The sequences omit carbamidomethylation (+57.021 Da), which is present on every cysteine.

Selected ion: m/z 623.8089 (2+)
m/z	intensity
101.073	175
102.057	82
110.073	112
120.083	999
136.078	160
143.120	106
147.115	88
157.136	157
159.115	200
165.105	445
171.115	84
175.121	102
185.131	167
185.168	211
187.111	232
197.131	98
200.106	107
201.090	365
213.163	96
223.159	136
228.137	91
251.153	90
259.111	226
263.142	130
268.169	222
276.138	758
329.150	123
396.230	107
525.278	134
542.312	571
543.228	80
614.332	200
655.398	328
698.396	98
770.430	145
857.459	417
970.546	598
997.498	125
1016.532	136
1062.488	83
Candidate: IATYELM(+15.99)FDK (60%); or other (40%)
Measured neutral mass: 1245.603 Da
Ions assigned:
147.12: y1
1062.49: y8
185.13: b2
268.17: b3-H2O
157.14: a2
120.08: immonium F
136.08: immonium Y

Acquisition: Experimental condition: material: bacterial cells; medium: meat simulation medium; time: exponential growth phase. Proteolysis: trypsin. Run on Q Exactive HF-X, fragmented with HCD.